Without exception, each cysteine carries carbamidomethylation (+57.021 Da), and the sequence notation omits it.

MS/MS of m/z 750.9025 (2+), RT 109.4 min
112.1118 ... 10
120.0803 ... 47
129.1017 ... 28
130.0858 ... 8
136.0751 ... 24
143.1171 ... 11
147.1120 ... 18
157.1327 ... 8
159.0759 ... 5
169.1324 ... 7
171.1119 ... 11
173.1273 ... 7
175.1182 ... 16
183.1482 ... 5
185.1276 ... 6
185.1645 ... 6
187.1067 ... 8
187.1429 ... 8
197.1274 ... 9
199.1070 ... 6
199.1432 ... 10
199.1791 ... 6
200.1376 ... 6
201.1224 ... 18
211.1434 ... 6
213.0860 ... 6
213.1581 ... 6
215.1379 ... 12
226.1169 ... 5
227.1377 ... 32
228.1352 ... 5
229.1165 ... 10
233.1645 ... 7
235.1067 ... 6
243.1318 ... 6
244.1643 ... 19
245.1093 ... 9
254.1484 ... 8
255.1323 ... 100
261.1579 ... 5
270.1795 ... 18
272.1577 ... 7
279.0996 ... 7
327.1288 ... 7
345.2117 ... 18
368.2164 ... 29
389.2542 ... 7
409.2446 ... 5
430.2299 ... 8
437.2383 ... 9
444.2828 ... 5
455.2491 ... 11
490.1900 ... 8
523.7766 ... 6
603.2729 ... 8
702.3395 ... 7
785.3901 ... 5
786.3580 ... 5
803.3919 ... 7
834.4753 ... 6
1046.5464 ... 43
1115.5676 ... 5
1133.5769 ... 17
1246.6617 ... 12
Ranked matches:
  [Delta:H(2)C(2)]-IDLSPDNYLVTPK (0.85)
  none of these (0.15)
Precursor mass error: +2.2 ppm
Bond coverage: 8 of 12
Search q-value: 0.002
Observed mass: 1499.790 Da
Residues the ladder does not order: I1-D2, P5-D6, N7-L9
Assignments: 112.1118: a1; 129.1017: y1-H2O; 130.0858: y1-NH3; 136.0751: imm. Y; 147.1120: y1; 171.1119: internal TP-CO; 173.1273: internal LS-CO; 185.1645: internal LV-CO; 199.1070: internal TP; 201.1224: internal LS; 213.0860: internal PD; 213.1581: internal LV; 227.1377: a2; 229.1165: internal DL; 244.1643: y2; 255.1323: b2; 327.1288: internal PDN; 345.2117: y3; 368.2164: b3; 437.2383: b4-H2O; 444.2828: y4; 455.2491: b4; 490.1900: internal PDNY; 523.7766: y9++; 603.2729: internal PDNYL; 702.3395: internal PDNYLV; 834.4753: y7; 1046.5464: y9; 1115.5676: y10-H2O; 1133.5769: y10; 1246.6617: y11

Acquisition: Protease for the digest: trypsin. How were the spectra acquired? On Q Exactive Plus, using HCD.